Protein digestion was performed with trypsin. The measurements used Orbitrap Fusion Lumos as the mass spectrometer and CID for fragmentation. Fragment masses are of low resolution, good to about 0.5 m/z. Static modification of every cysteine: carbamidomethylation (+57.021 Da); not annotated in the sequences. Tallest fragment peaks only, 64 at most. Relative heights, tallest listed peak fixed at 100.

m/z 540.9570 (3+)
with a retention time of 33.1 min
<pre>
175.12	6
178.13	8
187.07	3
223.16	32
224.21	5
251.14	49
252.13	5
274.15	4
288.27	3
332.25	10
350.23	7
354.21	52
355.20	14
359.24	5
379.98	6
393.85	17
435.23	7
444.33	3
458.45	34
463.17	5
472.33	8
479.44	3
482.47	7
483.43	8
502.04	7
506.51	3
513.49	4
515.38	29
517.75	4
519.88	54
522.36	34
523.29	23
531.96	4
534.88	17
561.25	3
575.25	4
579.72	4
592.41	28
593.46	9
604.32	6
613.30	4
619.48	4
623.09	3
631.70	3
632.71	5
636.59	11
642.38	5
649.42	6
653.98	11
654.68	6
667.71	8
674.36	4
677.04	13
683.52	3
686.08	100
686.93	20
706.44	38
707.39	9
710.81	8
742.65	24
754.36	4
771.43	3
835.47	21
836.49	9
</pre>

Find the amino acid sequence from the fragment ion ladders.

Precursor: m/z 540.9570; charge: 3+; neutral mass: 1619.849 Da.

Reading from the C-terminal end, the y series starts at water plus a proton (19.018):
y1 175.12: +156.10 = R
y2 288.27: +113.15 = L/I
y3 359.24: +70.97 = A
y4 472.33: +113.09 = L/I
y5 619.48: +147.15 = a gap consistent with F, or M(+15.99)
y6 706.44: +86.96 = S
y7 835.47: +129.03 = E
Subtract the last y ion from the whole peptide (MH+): 785.39 = a gap of unknown composition

b ladder as read from the N-terminus, with a proton (1.007) as the base:
b2 251.14: +250.13 = a gap (could be H + L/I, or S + Y, in either order)
b3 350.23: +99.09 = V
b5 592.41: +242.18 = a gap (could be E + L/I, or K/Q + N, in either order)
b6 649.42: +57.01 = G

Given the precursor mass, the b ion at 649.42 and the y ion at 835.47 break bonds that are 136.97 apart: H

That gives (250.13 Da)V(242.18 Da)GHES(147.15 Da)LALR; these steps do not settle the rest. I and L are not distinguished.

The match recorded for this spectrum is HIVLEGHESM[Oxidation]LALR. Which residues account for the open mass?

- HI: calculated 250.143, observed 250.13
- LE: calculated 242.127, observed 242.18
- M[Oxidation]: calculated 147.035, observed 147.15
The whole peptide comes to 1619.845 Da, against 1619.849 measured.

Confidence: 0.99
Fragment matches: 175.12 = y1, 223.16 = a2, 251.14 = b2, 288.27 = y2, 332.25 = b3-H2O, 350.23 = b3, 359.24 = y3, 393.85 = b7(2+), 458.45 = b8(2+), 472.33 = y4, 515.38 = y9(2+), 592.41 = b5, 593.46 = b5+i, 619.48 = y5, 636.59 = y11(2+), 649.42 = b6, 667.71 = b12(2+), 677.04 = y12-H2O(2+), 686.08 = y12(2+), 706.44 = y6, 707.39 = y6+i, 742.65 = y13(2+), 835.47 = y7, 836.49 = y7+i